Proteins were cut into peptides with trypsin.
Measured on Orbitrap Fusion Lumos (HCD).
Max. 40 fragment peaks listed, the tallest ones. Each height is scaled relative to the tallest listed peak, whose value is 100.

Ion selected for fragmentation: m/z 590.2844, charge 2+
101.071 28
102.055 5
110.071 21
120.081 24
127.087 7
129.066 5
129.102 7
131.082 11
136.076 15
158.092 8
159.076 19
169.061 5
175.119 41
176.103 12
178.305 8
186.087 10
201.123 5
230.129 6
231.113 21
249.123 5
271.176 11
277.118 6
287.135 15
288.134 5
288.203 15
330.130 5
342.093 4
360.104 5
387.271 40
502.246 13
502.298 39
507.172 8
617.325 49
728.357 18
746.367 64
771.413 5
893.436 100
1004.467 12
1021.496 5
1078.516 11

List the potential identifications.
{"TGQFEDDVLR": 0.99}

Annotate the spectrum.
175.119 y1 | 288.203 y2 | 387.271 y3 | 502.298 y4 | 617.325 y5 | 746.367 y6 | 893.436 y7 | 1021.496 y8 | 1078.516 y9 | 159.076 b2 | 287.135 b3 | 158.092 y1-NH3 | 271.176 y2-NH3 | 728.357 y6-H2O | 1004.467 y8-NH3 | 502.246 y8-H2O(2+) | 131.082 a2 | 186.087 internal GQ | 249.123 internal FE-CO | 277.118 internal FE | 330.130 internal DDV | 342.093 internal EDD-H2O | 360.104 internal EDD | 507.172 internal FEDD | 101.071 imm. Q | 102.055 imm. E | 120.081 imm. F

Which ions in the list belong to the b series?
b2 and b3.

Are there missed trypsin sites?
It has none.

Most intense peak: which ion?
The peak at m/z 893.436 is assigned to y7, which represents the last 7 residues (FEDDVLR), charge 1+.